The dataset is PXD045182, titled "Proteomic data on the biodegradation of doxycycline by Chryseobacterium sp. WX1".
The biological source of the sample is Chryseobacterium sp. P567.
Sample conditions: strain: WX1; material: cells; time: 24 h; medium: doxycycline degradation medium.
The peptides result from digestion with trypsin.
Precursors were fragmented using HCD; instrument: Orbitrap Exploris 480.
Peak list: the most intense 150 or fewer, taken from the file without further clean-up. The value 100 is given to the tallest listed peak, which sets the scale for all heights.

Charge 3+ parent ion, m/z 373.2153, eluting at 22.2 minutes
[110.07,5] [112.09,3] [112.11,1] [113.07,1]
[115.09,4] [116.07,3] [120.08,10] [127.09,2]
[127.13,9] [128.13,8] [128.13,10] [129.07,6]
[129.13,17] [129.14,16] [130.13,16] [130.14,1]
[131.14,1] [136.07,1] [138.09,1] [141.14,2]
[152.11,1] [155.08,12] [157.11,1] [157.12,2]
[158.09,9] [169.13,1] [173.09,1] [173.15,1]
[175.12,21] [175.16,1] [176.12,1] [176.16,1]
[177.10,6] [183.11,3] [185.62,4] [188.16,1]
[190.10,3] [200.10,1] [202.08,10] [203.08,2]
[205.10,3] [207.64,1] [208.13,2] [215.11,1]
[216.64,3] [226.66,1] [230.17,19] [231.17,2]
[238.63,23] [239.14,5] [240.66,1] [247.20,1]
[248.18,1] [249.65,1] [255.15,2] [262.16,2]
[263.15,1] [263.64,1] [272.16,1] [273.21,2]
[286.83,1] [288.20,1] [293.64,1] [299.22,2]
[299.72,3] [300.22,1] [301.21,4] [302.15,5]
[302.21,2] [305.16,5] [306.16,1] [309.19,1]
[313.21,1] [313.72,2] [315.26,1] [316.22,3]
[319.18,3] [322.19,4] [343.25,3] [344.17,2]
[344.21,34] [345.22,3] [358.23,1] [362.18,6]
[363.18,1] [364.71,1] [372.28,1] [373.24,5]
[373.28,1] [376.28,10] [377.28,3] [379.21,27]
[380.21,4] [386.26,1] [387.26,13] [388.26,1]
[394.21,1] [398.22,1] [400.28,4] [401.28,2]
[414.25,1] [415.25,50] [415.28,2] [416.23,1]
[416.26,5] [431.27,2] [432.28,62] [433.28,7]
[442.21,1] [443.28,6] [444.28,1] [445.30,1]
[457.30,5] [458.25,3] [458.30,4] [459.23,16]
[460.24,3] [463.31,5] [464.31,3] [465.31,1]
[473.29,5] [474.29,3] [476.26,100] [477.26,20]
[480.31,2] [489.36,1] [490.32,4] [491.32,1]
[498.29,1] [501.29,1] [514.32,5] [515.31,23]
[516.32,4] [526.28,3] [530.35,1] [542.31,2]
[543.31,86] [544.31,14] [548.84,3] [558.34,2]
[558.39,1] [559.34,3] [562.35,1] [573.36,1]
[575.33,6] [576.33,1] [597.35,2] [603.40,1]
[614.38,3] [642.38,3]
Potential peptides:
- [+229.1629]-NAQVPGFR (prob. 99%)
PTMs: a TMT 6/10/11-plex tag on the N-terminus | Chemical formula: C47[13C]4H81N14[15N]O13 | Calculated monoisotopic mass: 1116.6243 Da | Measured neutral mass: 1116.624 Da | Order not fixed by the main ion series: none
Assigned peaks: y4 476.26, b3 543.31, b2 415.25, b1 344.21, y3 379.21, y4 2+ 238.63, a3 515.31, y1 175.12, y4 isotope 477.26, tag ion 230.17, reporter 129.13, reporter 130.13, y4-NH3 459.23, reporter 129.14, b3 isotope 544.31, a2 387.26, int. PG 155.08, reporter 128.13, immonium F 120.08, y1-NH3 158.09, reporter 127.13, reporter 128.13, int. GF-CO 177.10, y3-NH3 362.18, y5 575.33, b2 isotope 416.26, y2-NH3 305.16, y4 2+ isotope 239.14, int. PGF 302.15, y2 322.19, a3 isotope 516.32, y3 isotope 380.21, b4 642.38, b3-NH3 526.28, b1 isotope 345.22, y4-NH3 isotope 460.24, a4 614.38, int. GF 205.10, a1 316.22, y4-H2O 458.25, immonium R-NH3 112.09, int. PG-CO 127.09, tag ion isotope 231.17, int. AQ 200.10, a2 isotope 388.26, y5 isotope 576.33, reporter 130.14, y1-H2O 157.11, b2-NH3 398.22, reporter 131.14, y1 isotope 176.12, y2-NH3 isotope 306.16, y3-NH3 isotope 363.18